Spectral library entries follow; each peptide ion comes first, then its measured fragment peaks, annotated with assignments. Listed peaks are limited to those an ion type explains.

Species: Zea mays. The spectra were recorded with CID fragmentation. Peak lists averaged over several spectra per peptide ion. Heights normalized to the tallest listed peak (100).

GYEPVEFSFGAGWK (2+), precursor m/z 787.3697
* [193.093,9] (a2)
* [333.189,4] (y2)
* [350.124,10] (b3)
* [461.237,5] (y4)
* [518.260,8] (y5)
* [528.242,4] (b5-H2O)
* [546.250,5] (b5)
* [564.277,6] (y10++)
* [612.797,100] (y11++)
* [665.339,9] (y6)
* [675.292,14] (b6)
* [677.316,15] (y12++)
* [750.326,7] (y13-NH3++)
* [752.365,28] (y7)
* [778.353,14] (p-H2O++)
* [899.425,28] (y8)
* [1010.459,4] (y9-H2O)
* [1028.471,40] (y9)
* [1127.533,5] (y10)
* [1224.591,25] (y11)
* [1225.593,31] (y11 13C)
Certainty: 99%

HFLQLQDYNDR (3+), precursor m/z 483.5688
* [257.135,11] (a2)
* [285.128,20] (b2)
* [380.200,37] (b3-H2O)
* [398.213,38] (b3)
* [404.180,33] (y3)
* [498.273,11] (a4)
* [526.268,92] (b4)
* [550.221,6] (y4-NH3)
* [567.243,72] (y4)
* [611.357,12] (a5)
* [622.325,14] (b5-NH3)
* [639.351,31] (b5)
* [682.268,100] (y5)
* [793.299,71] (y6-NH3)
* [810.327,47] (y6)
Certainty: 99%